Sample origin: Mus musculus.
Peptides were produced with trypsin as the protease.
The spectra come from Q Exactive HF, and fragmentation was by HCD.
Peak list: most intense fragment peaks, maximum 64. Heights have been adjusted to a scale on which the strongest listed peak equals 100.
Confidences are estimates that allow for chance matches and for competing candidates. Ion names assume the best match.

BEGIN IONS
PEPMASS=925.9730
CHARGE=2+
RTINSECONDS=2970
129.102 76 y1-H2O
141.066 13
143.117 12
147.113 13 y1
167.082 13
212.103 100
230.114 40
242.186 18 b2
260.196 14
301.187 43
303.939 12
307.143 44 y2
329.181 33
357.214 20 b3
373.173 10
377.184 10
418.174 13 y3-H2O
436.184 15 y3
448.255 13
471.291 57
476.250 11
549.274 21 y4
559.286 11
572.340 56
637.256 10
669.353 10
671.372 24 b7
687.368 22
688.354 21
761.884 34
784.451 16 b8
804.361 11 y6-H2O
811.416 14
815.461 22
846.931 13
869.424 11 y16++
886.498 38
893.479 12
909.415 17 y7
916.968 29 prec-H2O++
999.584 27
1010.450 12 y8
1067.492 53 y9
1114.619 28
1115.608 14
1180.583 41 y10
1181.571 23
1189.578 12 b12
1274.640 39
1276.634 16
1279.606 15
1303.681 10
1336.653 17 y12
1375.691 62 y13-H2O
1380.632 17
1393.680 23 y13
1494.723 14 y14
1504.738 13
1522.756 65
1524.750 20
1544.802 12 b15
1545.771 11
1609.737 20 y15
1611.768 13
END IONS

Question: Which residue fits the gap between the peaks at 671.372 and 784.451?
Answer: Gap of 113.079 observed, consistent with residue mass 113.084 for leucine or isoleucine (L/I).

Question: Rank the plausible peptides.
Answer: LKDTGGVLGTSC(cam)ILEC(cam)K (confidence 0.99)
Likely interfering peptide: GTAVFTC(cam)DIAKDTPNIK/2 at m/z 925.97, with b3 230.11, y2 260.20, b4 329.18, y4 471.29, b5 476.25, y5 572.34, y6 687.37, y7 815.46, y8 886.50, y9 999.58, y11 1274.64, y13 1522.76